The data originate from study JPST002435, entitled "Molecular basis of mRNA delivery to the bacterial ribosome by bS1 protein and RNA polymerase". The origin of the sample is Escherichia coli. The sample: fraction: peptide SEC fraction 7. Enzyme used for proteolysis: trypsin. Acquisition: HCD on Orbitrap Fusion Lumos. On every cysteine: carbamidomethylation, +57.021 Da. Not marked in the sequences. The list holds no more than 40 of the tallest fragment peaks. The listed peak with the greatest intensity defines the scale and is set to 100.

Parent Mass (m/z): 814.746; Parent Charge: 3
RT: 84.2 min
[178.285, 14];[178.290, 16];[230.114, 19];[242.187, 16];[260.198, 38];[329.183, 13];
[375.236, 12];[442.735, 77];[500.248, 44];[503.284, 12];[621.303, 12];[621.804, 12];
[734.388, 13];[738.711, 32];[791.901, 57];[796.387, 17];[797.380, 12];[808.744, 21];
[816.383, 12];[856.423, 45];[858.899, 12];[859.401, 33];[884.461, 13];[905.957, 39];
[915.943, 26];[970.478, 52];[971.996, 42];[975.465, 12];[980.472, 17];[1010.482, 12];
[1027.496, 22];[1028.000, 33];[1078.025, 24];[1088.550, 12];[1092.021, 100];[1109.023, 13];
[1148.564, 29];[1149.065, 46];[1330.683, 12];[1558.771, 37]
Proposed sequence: LDRDIRDPMELLDEVENELK (confidence 99%)
Chemical formula: C103H172N28O38S
Intensity explained: 77%
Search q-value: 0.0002
Taxon: Escherichia coli
Observed mass: 2441.216 Da
Residues whose order the peaks leave open: L1-D2, R3-D4, I5-D7, P8-M9
Assigned peaks:
[178.285, 14] [?];[178.290, 16] [?];[230.114, 19] [?];[242.187, 16] [y2-18];[260.198, 38] [y2];[329.183, 13] [?];
[375.236, 12] [?];[442.735, 77] [b7^2];[500.248, 44] [b4];[503.284, 12] [y4];[621.303, 12] [b10^2];[621.804, 12] [b10^2+i];
[734.388, 13] [b12^2];[738.711, 32] [y18^3];[791.901, 57] [b13^2];[796.387, 17] [?];[797.380, 12] [?];[808.744, 21] [parent-18^3];
[816.383, 12] [?];[856.423, 45] [b14^2];[858.899, 12] [?];[859.401, 33] [?];[884.461, 13] [b7];[905.957, 39] [b15^2];
[915.943, 26] [?];[970.478, 52] [b16^2];[971.996, 42] [y16^2];[975.465, 12] [y8];[980.472, 17] [?];[1010.482, 12] [?];
[1027.496, 22] [b17^2];[1028.000, 33] [b17^2+i];[1078.025, 24] [?];[1088.550, 12] [y9];[1092.021, 100] [b18^2];[1109.023, 13] [?];
[1148.564, 29] [b19^2];[1149.065, 46] [b19^2+i];[1330.683, 12] [y11];[1558.771, 37] [y13]